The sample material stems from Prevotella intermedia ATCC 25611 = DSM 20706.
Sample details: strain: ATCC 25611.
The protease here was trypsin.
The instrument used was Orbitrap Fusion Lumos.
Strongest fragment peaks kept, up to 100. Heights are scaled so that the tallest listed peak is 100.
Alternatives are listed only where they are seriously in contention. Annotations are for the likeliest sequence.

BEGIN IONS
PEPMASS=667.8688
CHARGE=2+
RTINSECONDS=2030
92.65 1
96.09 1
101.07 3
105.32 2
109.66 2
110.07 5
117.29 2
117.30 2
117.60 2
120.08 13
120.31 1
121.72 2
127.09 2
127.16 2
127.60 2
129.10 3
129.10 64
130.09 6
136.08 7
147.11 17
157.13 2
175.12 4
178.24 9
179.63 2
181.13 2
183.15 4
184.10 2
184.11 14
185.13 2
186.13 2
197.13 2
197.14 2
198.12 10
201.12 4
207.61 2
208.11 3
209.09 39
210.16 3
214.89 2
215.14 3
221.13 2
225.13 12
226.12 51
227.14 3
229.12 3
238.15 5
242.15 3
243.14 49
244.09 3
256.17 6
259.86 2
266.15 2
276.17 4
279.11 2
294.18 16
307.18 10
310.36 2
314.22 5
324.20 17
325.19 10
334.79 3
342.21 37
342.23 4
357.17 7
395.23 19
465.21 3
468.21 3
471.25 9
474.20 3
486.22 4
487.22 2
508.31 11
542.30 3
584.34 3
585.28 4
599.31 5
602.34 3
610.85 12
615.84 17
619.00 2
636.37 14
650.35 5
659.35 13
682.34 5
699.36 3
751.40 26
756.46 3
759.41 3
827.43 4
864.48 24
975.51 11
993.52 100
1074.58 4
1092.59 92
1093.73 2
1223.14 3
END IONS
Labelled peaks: y8 = 993.52; y9 = 1092.59; y1-H2O = 129.10; b2-NH3 = 226.12; b2 = 243.14; b3 = 342.21; y6 = 751.40; y7 = 864.48; y3 = 395.23; b3-H2O = 324.20; y1 = 147.11; y2 = 294.18; y5 = 636.37; Imm-F = 120.08; p-NH3 2+ = 659.35; y10 2+ = 610.85; b2-H2O = 225.13; y4 = 508.31; y8-H2O = 975.51; b3-NH3 = 325.19; b4 = 471.25; internal IDQ = 357.17; y1-NH3 = 130.09; a3 = 314.22; b6-NH3 = 682.34; y9-H2O = 1074.58; internal EIDQ = 486.22; y2-H2O = 276.17; b7 = 827.43; internal VE-CO = 201.12; internal VE = 229.12; internal QL = 242.15; y10-NH3 2+ = 602.34; internal DQ = 244.09; b6 = 699.36; b5 = 584.34; internal LT = 215.14; Imm-Q = 101.07; internal LT-H2O = 197.13
Match: NKVEIDQLTFK
Assignment confidence: 99%
Modified residues: none | Molecular formula: C60H99N15O19 | Theoretical neutral mass: 1333.7242 Da | Mass error: -0.8 ppm | Explained intensity: 74% | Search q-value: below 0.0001 | Stretches of unproven order: none